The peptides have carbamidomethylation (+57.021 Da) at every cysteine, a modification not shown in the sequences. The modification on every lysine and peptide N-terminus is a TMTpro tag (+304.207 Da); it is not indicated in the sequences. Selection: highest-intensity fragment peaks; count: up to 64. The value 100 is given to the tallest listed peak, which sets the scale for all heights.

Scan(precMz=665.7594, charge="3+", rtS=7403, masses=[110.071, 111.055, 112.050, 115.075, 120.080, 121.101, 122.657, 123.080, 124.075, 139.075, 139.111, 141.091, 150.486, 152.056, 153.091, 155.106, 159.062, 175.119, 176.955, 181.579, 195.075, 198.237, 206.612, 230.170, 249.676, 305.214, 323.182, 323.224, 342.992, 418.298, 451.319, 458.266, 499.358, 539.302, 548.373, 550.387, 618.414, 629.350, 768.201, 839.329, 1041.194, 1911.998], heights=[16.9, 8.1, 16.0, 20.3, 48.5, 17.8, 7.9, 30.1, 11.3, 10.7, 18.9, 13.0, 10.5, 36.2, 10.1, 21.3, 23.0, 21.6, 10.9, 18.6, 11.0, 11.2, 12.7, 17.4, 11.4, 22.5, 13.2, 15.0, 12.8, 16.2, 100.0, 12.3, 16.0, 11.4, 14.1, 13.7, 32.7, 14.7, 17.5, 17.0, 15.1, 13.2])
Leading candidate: no confident match

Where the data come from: The biological source of the sample is Mus musculus. Sample details: material: chondrocytes; extract: phosphopeptide enriched (Fe-NTA); fraction: 01. Digested with trypsin. Data were collected on Orbitrap Fusion Lumos.